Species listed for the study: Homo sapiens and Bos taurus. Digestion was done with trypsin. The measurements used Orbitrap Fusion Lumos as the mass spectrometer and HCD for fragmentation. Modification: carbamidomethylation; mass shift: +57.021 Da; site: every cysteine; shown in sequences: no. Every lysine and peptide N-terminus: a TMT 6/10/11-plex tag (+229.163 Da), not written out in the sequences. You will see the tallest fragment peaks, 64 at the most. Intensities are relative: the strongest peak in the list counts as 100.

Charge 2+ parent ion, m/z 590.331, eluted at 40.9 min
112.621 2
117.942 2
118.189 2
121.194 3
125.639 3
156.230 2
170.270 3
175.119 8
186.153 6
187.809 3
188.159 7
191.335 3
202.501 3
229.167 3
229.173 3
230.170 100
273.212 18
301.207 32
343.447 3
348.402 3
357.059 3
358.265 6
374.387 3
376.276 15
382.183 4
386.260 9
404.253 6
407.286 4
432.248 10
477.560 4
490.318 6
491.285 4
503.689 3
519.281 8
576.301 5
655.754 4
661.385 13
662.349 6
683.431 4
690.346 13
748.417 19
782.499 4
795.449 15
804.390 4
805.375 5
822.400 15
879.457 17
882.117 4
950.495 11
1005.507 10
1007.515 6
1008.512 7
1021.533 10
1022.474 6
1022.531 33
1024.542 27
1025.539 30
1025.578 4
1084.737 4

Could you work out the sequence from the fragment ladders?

The neutral mass calculated from the precursor m/z 590.331 and charge 2+ is 1178.647 Da.

In the y series, reading runs from the C-terminus and begins at water plus a proton (19.018):
y1 376.276: +357.258 = K(+229.16)
y2 490.318: +114.042 = N
y4 661.385: +171.067 = possibly G + N (order not shown)
y5 748.417: +87.032 = S
y6 879.457: +131.040 = M
Last y -> MH+ (whole peptide): 300.20 = A with the terminal +229.16

The b ions, taken from the N-terminus, build up from a proton (1.007):
b1 301.207: +300.200 = A with the terminal +229.16
b2 432.248: +131.041 = M
b3 519.281: +87.033 = S
b4 576.301: +57.020 = G
b5 690.346: +114.045 = N
b6 804.390: +114.044 = N
Last b ion to whole peptide (MH+, less water): 357.25 = K(+229.16)

The peptide comes out as AMSGNNK, calculated mass 1178.648 Da.

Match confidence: 0.99
Fragment annotation:
230.170 → intact tag
273.212 → a(1)
301.207 → b(1)
358.265 → y(1)-H2O
376.276 → y(1)
404.253 → a(2)
432.248 → b(2)
490.318 → y(2)
491.285 → a(3)
519.281 → b(3)
576.301 → b(4)
661.385 → y(4)
662.349 → a(5)
690.346 → b(5)
748.417 → y(5)
804.390 → b(6)
879.457 → y(6)